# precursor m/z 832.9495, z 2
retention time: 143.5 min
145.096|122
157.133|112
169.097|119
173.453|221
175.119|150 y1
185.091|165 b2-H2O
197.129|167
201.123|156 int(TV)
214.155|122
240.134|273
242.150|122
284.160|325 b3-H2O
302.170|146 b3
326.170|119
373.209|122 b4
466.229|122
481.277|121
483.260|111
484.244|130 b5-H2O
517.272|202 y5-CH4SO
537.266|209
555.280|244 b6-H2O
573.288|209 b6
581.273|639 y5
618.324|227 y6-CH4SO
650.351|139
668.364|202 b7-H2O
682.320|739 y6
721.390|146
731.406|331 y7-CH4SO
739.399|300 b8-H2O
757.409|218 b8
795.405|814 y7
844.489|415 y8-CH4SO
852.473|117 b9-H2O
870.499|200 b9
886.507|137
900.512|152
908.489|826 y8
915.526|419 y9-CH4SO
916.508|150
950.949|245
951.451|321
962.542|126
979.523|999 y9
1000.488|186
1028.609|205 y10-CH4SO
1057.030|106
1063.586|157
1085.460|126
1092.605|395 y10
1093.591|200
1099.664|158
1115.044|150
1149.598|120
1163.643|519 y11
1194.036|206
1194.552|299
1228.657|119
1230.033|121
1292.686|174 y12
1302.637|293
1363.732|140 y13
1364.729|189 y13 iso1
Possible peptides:
  TTVAEALALITGM(+15.99)TTR: near certain
Mods: oxidation on M13 | Calculated monoisotopic mass: 1663.8815 Da | Precursor error: +1.8 ppm | Share of listed intensity explained: 64% | Cleavages seen: 10 of 15 | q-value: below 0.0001 | Protein match: Elongation factor G (ABID13_001107, A0A3E2VL23) | Protein positions: 23-38 | Measured neutral mass: 1663.884 Da | Order not fixed by the main ion series: T1-V3, G12-T15

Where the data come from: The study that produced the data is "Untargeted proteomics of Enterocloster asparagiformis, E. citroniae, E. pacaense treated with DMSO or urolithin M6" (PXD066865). Recorded for this sample: material: cell lysate; treatment: vehicle (DMSO); time: 4 h. Cleaved with trypsin. Mass spectrometer used: Orbitrap Fusion.